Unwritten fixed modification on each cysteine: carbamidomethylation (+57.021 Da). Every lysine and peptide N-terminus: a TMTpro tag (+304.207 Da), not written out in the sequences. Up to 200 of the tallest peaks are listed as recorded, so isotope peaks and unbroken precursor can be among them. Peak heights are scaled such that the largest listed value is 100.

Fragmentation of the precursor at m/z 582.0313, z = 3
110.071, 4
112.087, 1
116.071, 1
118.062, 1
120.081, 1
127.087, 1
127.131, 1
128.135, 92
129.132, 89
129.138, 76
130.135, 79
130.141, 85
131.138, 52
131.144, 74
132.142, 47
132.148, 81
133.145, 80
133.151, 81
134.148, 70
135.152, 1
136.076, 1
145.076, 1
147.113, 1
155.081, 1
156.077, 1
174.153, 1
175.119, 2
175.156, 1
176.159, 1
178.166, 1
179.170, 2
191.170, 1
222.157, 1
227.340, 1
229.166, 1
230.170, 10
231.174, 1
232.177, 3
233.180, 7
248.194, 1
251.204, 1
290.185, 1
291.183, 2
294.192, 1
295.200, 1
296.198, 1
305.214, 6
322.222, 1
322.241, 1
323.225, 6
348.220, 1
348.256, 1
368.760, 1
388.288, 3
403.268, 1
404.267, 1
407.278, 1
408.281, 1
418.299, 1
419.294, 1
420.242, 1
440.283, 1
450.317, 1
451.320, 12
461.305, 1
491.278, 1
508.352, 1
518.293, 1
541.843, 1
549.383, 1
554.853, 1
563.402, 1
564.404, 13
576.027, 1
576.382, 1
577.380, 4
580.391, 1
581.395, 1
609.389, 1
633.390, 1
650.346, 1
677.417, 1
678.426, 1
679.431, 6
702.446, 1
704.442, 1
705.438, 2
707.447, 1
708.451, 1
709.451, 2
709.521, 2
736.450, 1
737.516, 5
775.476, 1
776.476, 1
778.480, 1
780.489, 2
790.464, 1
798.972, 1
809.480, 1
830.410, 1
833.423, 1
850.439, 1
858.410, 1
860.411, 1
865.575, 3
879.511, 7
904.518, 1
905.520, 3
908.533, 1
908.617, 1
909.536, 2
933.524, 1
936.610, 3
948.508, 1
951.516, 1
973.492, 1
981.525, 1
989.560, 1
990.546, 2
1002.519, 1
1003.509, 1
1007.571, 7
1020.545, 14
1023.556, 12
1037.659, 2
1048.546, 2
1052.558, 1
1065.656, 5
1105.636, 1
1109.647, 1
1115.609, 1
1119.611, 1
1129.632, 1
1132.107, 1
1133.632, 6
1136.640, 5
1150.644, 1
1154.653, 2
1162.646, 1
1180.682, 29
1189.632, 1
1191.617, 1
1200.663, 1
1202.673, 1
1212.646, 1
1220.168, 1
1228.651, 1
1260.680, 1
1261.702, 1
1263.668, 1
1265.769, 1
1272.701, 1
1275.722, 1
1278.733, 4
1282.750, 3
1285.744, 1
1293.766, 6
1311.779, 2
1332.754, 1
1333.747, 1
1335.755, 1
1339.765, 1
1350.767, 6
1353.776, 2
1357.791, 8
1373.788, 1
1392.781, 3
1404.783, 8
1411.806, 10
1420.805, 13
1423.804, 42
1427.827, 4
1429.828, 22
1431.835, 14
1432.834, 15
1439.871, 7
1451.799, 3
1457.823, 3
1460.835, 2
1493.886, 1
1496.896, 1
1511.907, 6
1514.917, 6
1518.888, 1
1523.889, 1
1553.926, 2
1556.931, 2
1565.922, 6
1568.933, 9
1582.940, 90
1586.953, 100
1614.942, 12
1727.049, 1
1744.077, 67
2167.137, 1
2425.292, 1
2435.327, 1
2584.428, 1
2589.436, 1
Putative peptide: KQAEDIK
Reliability: near certain, 99%
PTMs: only the fixed ones; Formula: C59[13C]21H137N13[15N]6O22; Precursor mass error: +0.5 ppm; Share of listed intensity explained: 66%; Bond coverage: 6 of 6; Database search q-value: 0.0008; Species: Rattus norvegicus; Precursor neutral mass: 1743.072 Da
Fragment matches:
- y1, 451.320
- y2, 564.404
- y3, 679.431
- y5, 879.511
- y6, 1007.571
- b1, 737.516
- b2, 865.575
- b3, 936.610
- b4, 1065.656
- b5, 1180.682
- b6, 1293.766
- y4-18, 790.464
- y6-18, 989.560
- y6-17, 990.546
- a1, 709.521
- a3, 908.617
- a4, 1037.659
- a6, 1265.769
- precursor-18^3+, 576.027
- precursor, 1744.077
- cleaved tag, 305.214
- reporter ion, 127.131
- reporter ion, 128.135
- reporter ion, 129.132
- reporter ion, 129.138
- reporter ion, 130.135
- reporter ion, 130.141
- reporter ion, 131.138
- reporter ion, 131.144
- reporter ion, 132.142
- reporter ion, 132.148
- reporter ion, 133.145
- reporter ion, 133.151
- reporter ion, 134.148
- reporter ion, 135.152

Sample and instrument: Species: Rattus norvegicus. The sample: material: hippocampus; time: aged (70 weeks old at start); tmt mix: ethanol gavage and water gavage rats; fraction: 6. enzyme=trypsin. The mass spectrometer used for acquisition was Q Exactive HF.